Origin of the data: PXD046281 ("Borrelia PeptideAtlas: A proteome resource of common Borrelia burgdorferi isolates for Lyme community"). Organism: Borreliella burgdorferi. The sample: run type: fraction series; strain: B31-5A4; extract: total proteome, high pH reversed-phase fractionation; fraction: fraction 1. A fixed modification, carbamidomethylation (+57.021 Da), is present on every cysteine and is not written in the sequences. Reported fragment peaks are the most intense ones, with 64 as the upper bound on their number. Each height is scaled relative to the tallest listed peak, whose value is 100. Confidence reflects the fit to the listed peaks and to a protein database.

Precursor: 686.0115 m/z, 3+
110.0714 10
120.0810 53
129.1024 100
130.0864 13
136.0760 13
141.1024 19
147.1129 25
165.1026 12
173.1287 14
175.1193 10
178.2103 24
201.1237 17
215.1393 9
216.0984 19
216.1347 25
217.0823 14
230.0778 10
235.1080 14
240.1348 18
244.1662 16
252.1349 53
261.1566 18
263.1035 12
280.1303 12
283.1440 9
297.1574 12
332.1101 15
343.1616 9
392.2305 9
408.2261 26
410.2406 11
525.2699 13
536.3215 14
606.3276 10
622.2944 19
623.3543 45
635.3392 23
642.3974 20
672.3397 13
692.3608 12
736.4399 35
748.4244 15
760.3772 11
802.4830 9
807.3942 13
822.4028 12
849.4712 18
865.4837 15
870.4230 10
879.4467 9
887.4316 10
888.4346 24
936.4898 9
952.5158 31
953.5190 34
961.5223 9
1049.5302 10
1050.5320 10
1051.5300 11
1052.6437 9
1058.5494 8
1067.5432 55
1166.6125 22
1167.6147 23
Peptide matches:
1. (+42.01)-EKIDFSQVDSEISKFNK | near certain, 99%
Modified residues: acetylation on the N-terminus
Chemical formula: C91H142N22O32
Precursor mass error: -1.6 ppm
Matched intensity: 50%
Backbone bonds with an ion: 11 of 16
Precursor neutral mass: 2055.013 Da
Residues the ladder does not order: E1-I3, D4-Q7
Fragment matches: 120.0810 [imm F]; 129.1024 [y1-H2O]; 130.0864 [y1-NH3]; 147.1129 [y1]; 261.1566 [y2]; 332.1101 [internal DSE]; 343.1616 [internal QVD]; 408.2261 [y3]; 525.2699 [y9-H2O++]; 536.3215 [y4]; 606.3276 [y5-NH3]; 623.3543 [y5]; 736.4399 [y6]; 822.4028 [y14++]; 865.4837 [y7]; 952.5158 [y8]; 953.5190 [y8 13C]; 1049.5302 [y9-H2O]; 1050.5320 [y9-H2O 13C]; 1051.5300 [y9-H2O 13C2]; 1067.5432 [y9]; 1166.6125 [y10]; 1167.6147 [y10 13C]